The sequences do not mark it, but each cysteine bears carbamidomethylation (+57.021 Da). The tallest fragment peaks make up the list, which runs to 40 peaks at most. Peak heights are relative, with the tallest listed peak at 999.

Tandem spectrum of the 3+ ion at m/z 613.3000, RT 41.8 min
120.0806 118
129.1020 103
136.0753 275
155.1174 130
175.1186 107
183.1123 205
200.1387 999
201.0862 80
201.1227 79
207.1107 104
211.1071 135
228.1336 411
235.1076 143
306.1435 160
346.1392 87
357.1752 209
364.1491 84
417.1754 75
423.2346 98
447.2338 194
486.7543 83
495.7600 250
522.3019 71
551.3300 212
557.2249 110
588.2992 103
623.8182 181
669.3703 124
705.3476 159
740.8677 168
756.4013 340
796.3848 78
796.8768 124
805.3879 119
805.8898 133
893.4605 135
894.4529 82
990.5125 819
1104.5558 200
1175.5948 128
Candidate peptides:
1) NLEAYAANPHSFVFTR isolated at M+1	good
Mods: none
Theoretical neutral mass: 1835.8955 Da
Intensity explained: 87%
Bond coverage: 13 of 15
Taxon: Homo sapiens
Peak identities: 175.1186 [y1]; 423.2346 [y3]; 522.3019 [y4]; 669.3703 [y5]; 756.4013 [y6]; 893.4605 [y7]; 447.2338 [y7++]; 990.5125 [y8]; 495.7600 [y8++]; 1104.5558 [y9]; 1175.5948 [y10]; 588.2992 [y10++]; 623.8182 [y11++]; 705.3476 [y12++]; 740.8677 [y13++]; 805.3879 [y14++]; 228.1336 [b2]; 357.1752 [b3]; 486.7543 [y8-H2O++]; 796.3848 [y14-H2O++]; 796.8768 [y14-NH3++]; 211.1071 [b2-NH3]; 200.1387 [a2]; 201.0862 [int EA]; 207.1107 [int AY-CO]; 235.1076 [int AY]; 306.1435 [int AYA]; 346.1392 [int EAY-H2O]; 364.1491 [int EAY]; 120.0806 [immonium F]; 136.0753 [immonium Y]; 805.8898 [y14++ iso1]

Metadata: Organism of origin: Homo sapiens. Digestion of the proteins employed trypsin. Tandem mass spectra were obtained by HCD.